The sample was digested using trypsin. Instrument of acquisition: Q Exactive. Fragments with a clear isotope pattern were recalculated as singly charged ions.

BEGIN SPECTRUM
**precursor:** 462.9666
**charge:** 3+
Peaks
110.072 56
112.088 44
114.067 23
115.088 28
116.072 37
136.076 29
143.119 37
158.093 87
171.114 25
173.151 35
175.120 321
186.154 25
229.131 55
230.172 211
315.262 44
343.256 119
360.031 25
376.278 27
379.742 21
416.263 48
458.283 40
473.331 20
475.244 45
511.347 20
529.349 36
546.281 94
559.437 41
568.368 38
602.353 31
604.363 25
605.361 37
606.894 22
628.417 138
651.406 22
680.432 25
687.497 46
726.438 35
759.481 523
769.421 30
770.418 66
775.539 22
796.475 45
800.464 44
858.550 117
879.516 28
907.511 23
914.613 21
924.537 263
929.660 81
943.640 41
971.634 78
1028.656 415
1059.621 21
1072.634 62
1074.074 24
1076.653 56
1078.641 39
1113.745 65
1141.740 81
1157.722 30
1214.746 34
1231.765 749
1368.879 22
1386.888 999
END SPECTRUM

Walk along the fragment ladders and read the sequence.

The 3+ precursor at m/z 462.9666 corresponds to a neutral mass of 1385.878 Da.

y ladder, starting at 19.018 for water plus a proton, read from the C-terminus:
y1 175.120: +156.102 = R
y 416.263: +241.143 = tentatively L/I + Q, order unknown
y 529.349: +113.086 = L/I
y 628.417: +99.068 = V
y 800.464: +172.047 = tentatively D + G, order unknown
Gap from the last y ion to MH+: 586.42 = K(+229.16) with the terminal +229.16

b ions in order from the N-terminus, measured from a proton (1.007):
b 759.481: +758.474 = residues not identified by this step
b 858.550: +99.069 = V
b 971.634: +113.084 = L/I
b 1028.656: +57.022 = G
b 1141.740: +113.084 = L/I
Subtract the last b ion from the whole peptide (MH+, less water): 227.13 = tentatively A + R, or L/I + N, or Q + V, order unknown

Joining the ladders at b 1141.740 and y 175.120: 71.03 = A

Combined: [+229.1629]-K[+229.1629]<172.047>VLGLAR. These steps give only the mass of each gap. L stands for leucine or isoleucine, which have the same mass.

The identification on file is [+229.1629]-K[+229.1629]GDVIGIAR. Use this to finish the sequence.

GD weighs 172.048, for the gap of 172.047.
Calculated mass 1385.876 Da; observed 1385.878 Da.

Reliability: 0.99
Labelled peaks:
1386.888: p
759.481: b3
1028.656: b6
175.120: y1
230.172: tag ion
628.417: y6
858.550: b4
158.093: y1-NH3
1141.740: b7
971.634: b5
1113.745: a7
229.131: y2-NH3
416.263: y4
800.464: y8
112.088: imm(R-NH3)
559.437: a1
943.640: a5
529.349: y5
606.894: b8 2+